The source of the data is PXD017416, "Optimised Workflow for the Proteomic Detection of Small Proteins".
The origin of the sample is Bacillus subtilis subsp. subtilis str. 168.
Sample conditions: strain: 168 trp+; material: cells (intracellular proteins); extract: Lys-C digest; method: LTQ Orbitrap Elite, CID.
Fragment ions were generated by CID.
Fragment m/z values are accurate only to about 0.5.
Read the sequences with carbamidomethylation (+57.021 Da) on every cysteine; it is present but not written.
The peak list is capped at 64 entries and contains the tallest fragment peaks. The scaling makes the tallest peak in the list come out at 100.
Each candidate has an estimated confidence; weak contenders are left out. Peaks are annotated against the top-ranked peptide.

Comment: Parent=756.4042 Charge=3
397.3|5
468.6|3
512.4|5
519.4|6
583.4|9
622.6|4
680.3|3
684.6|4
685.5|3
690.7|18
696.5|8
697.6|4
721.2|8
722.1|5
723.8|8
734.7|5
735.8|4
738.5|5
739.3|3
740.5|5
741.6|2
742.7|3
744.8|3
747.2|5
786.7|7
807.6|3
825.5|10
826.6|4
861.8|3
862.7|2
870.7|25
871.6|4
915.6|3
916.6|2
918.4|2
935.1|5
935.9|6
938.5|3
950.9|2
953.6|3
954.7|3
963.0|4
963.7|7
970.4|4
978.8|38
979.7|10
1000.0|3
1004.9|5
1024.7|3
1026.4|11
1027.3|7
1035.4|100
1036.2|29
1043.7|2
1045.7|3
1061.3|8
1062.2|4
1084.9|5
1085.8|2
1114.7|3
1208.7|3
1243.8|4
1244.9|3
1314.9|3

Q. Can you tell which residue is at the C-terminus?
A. Lysine (K)

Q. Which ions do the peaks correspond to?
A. y3+ at 397.3, y4+ at 512.4, y5+ at 583.4, y6+ at 696.5, y7+ at 825.5, y8+ at 953.6, y9+ at 1024.7, y15++ at 870.7, y16++ at 935.1, y17++ at 978.8, y18++ at 1035.4, y18+++ at 690.7, y19++ at 1084.9, y19+++ at 723.8, b9+ at 1043.7, b10+ at 1114.7, b11+ at 1243.8, b11++ at 622.6, b12+ at 1314.9, b14++ at 786.7, b19++ at 1061.3, y18-H2O++ at 1026.4, y6+ isotope at 697.6, y7+ isotope at 826.6, b11+ isotope at 1244.9

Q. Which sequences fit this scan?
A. VVLSEPRVYAEAQEIADHLK (prob. 99%)

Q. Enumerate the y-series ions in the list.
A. y3, y4, y5, y6, y7, y8, y9, y15, y16, y17, y18 and y19.

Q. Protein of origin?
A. Cell division protein SepF (sepF, O31728), residues 64 to 83.

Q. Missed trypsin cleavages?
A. Missed sites: 1, after R7.

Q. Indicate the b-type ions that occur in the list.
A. b9, b10, b11, b12, b14 and b19.